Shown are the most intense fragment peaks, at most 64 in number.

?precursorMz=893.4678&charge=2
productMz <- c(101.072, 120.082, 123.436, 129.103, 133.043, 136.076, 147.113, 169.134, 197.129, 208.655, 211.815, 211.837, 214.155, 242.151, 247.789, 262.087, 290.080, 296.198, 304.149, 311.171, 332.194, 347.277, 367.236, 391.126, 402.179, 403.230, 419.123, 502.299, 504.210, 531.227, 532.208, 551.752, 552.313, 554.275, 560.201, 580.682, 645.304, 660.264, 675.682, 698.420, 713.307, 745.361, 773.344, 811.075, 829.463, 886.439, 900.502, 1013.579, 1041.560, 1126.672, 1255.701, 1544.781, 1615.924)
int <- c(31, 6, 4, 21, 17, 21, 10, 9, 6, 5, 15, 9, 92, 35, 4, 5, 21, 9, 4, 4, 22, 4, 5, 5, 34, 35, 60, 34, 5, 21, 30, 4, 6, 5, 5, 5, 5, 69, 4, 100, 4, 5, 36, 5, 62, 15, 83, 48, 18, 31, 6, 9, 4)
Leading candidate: (cam)-ALC(cam)EELLAMPVVAGQK
How sure: 0.75
Measured neutral mass: 1784.921 Da
Peaks accounted for: y7+ 698.420, a2+ 214.155, y9+ 900.502, b5+ 660.264, y8+ 829.463, internal-C(cam)EE 419.123, y10+ 1013.579, b6+ 773.344, b2+ 242.151, y4+ 403.230, b3+ 402.179, y5+ 502.299, y11+ 1126.672, a1+ 101.072, internal-LC(cam)EE 532.208, y3+ 332.194, y1-H2O+ 129.103, b4+ 531.227, internal-C(cam)E 290.080, imm. C(cam) 133.043, b7+ 886.439, y1+ 147.113, internal-PVV 296.198, y14+ 1544.781, internal-PV-CO 169.134, internal-PVVAGQ 552.313, internal-PV 197.129, y12+ 1255.701, internal-C(cam)E-CO 262.087, a6+ 745.361, internal-PVVA 367.236

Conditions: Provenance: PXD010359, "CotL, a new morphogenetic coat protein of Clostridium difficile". The sample derives from Clostridioides difficile 630. Sample details: strain: 630; material: spores; extract: total spore proteins, urea 8 M. Enzyme: trypsin. The measurements used Q Exactive HF as the mass spectrometer and HCD for fragmentation.